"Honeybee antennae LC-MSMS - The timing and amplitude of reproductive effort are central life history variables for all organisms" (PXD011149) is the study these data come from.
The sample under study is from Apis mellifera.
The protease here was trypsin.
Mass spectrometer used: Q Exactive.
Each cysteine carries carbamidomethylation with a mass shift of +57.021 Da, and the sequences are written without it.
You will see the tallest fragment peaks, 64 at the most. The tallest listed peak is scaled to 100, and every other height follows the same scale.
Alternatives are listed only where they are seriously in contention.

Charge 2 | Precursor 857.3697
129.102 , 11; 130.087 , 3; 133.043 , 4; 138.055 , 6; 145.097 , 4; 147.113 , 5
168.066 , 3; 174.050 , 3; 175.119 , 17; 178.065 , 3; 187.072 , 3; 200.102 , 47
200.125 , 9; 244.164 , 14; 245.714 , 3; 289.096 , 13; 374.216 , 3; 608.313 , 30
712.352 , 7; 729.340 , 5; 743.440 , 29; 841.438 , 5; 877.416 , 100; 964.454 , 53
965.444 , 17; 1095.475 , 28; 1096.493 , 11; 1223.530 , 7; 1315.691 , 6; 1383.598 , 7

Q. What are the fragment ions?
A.
877.416 y8
964.454 y9
200.102 internal AQ
608.313 y5
1095.475 y10
175.119 y1
289.096 internal CQ
1223.530 y11
1383.598 y12
133.043 imm(C(cam))
145.097 a2
374.216 y3
187.072 internal DA

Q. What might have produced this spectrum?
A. ATGTCQMSPGDAYAQR
Confidence: 0.99

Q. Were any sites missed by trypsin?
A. Count: 0.

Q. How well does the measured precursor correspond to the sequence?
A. The calculated m/z is 857.3696, so the error is +0.1 ppm.

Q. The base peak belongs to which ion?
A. The ion at m/z 877.416 is y8, corresponding to the last 8 residues (PGDAYAQR), charge 1+.